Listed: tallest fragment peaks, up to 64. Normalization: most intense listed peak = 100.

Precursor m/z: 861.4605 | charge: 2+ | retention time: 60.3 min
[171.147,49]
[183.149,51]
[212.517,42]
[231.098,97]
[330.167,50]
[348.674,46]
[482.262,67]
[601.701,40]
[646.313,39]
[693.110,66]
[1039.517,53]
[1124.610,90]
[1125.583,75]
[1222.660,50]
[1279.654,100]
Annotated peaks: 231.098 [b2]; 330.167 [b3]; 482.262 [b5-H2O]; 1125.583 [y11]; 1222.660 [y12]; 1279.654 [y13]
Interpretation: TEVLGPIDEAPVSAAPR
Match confidence: probable
Molecular formula: C75H124N20O26
Intensity explained: 48%
Bond coverage: 5 of 16
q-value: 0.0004
Source protein: Probable peptidoglycan biosynthesis protein MviN (mviN, P9WJK3)
Measured neutral mass: 1720.906 Da
Stretches of unproven order: T1-E2, I7-R17

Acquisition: The sample was taken from Mycobacterium tuberculosis. The sample: material: cells; medium: Middlebrook 7H9 with OADC; extract: whole-cell lysate, in-gel trypsin digest. Digestion: trypsin. The measurements were made on Q Exactive.